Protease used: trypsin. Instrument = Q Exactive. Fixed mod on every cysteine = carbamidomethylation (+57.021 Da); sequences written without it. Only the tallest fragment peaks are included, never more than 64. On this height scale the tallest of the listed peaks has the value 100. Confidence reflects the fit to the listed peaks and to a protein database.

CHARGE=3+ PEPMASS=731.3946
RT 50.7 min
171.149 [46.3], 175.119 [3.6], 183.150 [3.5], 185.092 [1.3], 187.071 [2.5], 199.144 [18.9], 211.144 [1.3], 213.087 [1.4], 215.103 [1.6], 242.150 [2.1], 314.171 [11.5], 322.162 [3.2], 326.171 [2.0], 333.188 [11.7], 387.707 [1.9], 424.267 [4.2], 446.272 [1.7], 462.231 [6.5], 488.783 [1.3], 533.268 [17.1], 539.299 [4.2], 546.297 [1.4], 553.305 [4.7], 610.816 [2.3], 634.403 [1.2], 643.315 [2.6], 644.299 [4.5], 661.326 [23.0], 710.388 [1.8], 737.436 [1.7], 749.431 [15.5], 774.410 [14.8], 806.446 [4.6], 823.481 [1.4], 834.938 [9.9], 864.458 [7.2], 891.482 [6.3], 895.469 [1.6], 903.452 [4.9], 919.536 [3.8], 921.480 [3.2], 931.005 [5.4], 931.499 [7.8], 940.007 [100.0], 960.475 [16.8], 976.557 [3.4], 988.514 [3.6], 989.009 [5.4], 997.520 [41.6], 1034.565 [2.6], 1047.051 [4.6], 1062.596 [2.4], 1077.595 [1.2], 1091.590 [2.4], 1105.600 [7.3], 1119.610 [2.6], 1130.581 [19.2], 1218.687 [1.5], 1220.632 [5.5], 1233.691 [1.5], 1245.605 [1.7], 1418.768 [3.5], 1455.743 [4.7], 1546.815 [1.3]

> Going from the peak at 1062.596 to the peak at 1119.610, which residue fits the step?
gap=57.014; residue=glycine (G); residue mass=57.021

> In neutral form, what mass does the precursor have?
A neutral mass of 2191.162 Da follows from (m/z − 1.00728) × 3.

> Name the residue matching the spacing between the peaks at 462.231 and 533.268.
Gap: 71.037 | Match: alanine (A) | Residue mass: 71.037

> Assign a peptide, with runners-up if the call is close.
{"VVDPLGRPIDGLGEIQAEGTR": "firm, 99%"}

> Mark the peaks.
m/z 940.007: y18++
m/z 171.149: a2
m/z 997.520: y19++
m/z 661.326: y6
m/z 1130.581: y11
m/z 199.144: b2
m/z 533.268: y5
m/z 960.475: y9
m/z 774.410: y7
m/z 333.188: y3
m/z 314.171: b3
m/z 834.938: y16++
m/z 931.499: y18-NH3++
m/z 462.231: y4
m/z 891.482: y17++
m/z 989.009: y19-NH3++
m/z 931.005: y18-H2O++
m/z 903.452: y8
m/z 1455.743: y14
m/z 1047.051: y20++
m/z 644.299: y6-NH3
m/z 424.267: PLGR internal
m/z 175.119: y1
m/z 988.514: y19-H2O++
m/z 1418.768: b14
m/z 183.150: PL-CO internal
m/z 322.162: y6-H2O++
m/z 1119.610: b11
m/z 643.315: y6-H2O
m/z 187.071: GE internal
m/z 1062.596: b10
m/z 242.150: IQ internal
m/z 326.171: DPL internal
m/z 387.707: y7++
m/z 1245.605: y12
m/z 737.436: b7
m/z 215.103: VD internal
m/z 213.087: DP internal
m/z 211.144: PL internal
m/z 185.092: DP-CO internal
m/z 634.403: PLGRPI internal

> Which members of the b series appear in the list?
b2, b3, b7, b10, b11 and b14.

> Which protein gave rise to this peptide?
ATP synthase subunit alpha (atpA, Q0RDB2), residues 111 to 131.